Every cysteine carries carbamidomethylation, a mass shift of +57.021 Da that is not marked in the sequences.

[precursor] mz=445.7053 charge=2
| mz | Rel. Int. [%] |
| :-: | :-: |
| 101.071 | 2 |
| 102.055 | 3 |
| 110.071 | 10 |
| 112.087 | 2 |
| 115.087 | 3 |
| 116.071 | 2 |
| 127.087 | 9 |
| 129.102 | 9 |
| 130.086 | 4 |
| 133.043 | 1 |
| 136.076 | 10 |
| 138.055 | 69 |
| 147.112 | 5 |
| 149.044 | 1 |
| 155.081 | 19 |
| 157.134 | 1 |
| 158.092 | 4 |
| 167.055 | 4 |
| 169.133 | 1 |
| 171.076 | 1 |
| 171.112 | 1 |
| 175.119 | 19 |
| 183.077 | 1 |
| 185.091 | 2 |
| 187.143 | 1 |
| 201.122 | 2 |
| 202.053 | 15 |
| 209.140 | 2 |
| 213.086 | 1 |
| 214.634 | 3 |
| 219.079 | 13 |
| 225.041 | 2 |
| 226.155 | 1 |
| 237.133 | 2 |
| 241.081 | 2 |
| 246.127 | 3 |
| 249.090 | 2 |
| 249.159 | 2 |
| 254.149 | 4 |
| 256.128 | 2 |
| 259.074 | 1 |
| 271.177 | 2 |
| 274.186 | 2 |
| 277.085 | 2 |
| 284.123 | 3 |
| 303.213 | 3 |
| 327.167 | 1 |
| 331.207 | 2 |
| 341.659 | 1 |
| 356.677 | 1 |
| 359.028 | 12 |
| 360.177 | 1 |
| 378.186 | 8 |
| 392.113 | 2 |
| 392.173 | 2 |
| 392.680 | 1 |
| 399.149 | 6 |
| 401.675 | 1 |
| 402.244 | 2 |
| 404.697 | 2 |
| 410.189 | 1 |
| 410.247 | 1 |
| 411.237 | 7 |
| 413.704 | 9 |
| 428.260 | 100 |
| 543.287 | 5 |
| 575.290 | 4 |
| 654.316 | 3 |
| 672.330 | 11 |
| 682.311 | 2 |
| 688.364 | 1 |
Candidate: AM[+15.9949]EDPGVR
Assignment confidence: firm
Alternatives: none in contention
Modified residues: oxidation on M2 | Precursor error: -0.4 ppm | Explained intensity: 52% | Cleavages seen: 7 of 7 | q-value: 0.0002 | From protein: Stalled ribosome sensor GCN1 (GCN1, Q92616) | Neutral mass: 889.396 Da | Stretches of unproven order: none
Peak labels: y1 +R 175.119; y2 +V 274.186; y3 +G 331.207; y4 +P 428.260; y4 2+ 214.634; y5 +D 543.287; y6 +E 672.330; y7 2+ +M[+15.9949] 410.189; b2 +AM[+15.9949] 219.079; y1-NH3 158.092; y4-H2O 410.247; y4-NH3 411.237; y6-H2O 654.316; y7-CH4SO 2+ 378.186; y7-NH3 2+ 401.675; b2-CH4SO 155.081; b3-CH4SO 284.123; b4-CH4SO 399.149; precursor-CH4SO 2+ 413.704; int PGV 254.149; int M[+15.9949]ED 392.113; E immonium 102.055; R-NH3 immonium 112.087

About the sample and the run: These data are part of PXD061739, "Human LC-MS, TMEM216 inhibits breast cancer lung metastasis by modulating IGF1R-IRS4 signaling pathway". This one is from Homo sapiens. Sample conditions: strain: 293FT; material: cells; genotype: Flag-TMEM216 expression; treatment: Flag pull-down, bait TMEM216; extract: anti-Flag affinity eluate, SDS-PAGE gel band. The digesting enzyme was trypsin. Fragment spectra were generated by HCD and measured on Q Exactive.